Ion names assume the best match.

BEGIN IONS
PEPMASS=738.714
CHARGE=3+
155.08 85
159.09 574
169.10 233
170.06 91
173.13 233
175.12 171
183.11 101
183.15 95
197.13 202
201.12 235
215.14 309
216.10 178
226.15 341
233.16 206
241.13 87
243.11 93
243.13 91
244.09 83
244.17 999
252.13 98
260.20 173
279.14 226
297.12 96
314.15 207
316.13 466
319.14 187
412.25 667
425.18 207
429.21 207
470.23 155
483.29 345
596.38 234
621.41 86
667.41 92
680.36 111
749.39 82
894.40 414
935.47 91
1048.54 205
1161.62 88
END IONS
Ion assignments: 244.17 = y_2 +PK; 412.25 = y_4 +PA; 483.29 = y_5 +A; 596.38 = y_6 +L; 667.41 = y_7 +A; 297.12 = b_3 +(pyro)-QAN; 425.18 = b_4 +Q; 894.40 = b_8; 226.15 = y_2-H2O; 155.08 = a_2; 314.15 = internal-ANQ; 470.23 = internal-PKDE; 680.36 = internal-PKDEPL
Proposed peptide: (pyro)-QANQPKDEPLSLDQALAPAPK
Est. probability: 0.90
PTMs: cyclisation to pyroglutamate on the N-terminus | Molecular formula: C97H156N26O33 | Calculated mass: 2213.1328 Da | Matched intensity: 45% | Backbone bonds with an ion: 8 of 20 | Taxon: Sordaria macrospora | Observed mass: 2213.120 Da | Residues the ladder does not order: Q1-N3, P5-E8, P9-Q14, P18-A19, P20-K21

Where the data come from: In terms of species, the sample is from Sordaria macrospora. Experimental condition: material: mycelium, biotin affinity-enriched proteins; medium: Biomalt maize medium. Proteins were cut into peptides with trypsin. Data acquired on Q Exactive HF. The software merged each recognised isotope cluster into one peak at charge 1.